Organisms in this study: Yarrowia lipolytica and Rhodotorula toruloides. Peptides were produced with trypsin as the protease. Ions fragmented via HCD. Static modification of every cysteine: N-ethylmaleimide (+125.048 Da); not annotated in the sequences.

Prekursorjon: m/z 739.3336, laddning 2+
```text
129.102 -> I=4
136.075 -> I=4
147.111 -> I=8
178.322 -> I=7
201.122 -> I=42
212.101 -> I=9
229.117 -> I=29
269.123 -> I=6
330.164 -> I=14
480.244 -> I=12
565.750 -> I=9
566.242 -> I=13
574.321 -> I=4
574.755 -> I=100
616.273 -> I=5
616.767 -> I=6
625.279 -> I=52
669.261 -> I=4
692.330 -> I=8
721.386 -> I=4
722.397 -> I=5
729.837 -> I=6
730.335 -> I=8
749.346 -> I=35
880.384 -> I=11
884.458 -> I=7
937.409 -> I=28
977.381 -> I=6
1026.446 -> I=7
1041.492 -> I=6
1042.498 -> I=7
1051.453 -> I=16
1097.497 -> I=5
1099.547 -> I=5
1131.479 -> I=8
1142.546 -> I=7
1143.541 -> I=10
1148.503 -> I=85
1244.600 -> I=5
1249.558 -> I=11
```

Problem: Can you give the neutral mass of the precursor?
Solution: From (m/z − 1.00728) × 2 we get 1476.653 Da.

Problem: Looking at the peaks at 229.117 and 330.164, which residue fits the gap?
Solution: Measured gap 101.047 versus residue mass 101.048: a match to threonine (T).

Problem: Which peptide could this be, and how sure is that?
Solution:
- DITPNGMGPDGFEK (99%)

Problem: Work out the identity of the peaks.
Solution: y11²⁺ = 574.76, y11 = 1148.50, y12²⁺ = 625.28, a2 = 201.12, y7 = 749.35, b2 = 229.12, y9 = 937.41, y10 = 1051.45, b3 = 330.16, y11-NH3²⁺ = 566.24, y4 = 480.24, y12 = 1249.56, y8 = 880.38, PN internal = 212.10, y11-H2O²⁺ = 565.75, y1 = 147.11, y11-NH3 = 1131.48, parent-H2O²⁺ = 730.34, y6 = 692.33, PNG internal = 269.12, y12-NH3²⁺ = 616.77, y12-H2O²⁺ = 616.27, y1-H2O = 129.10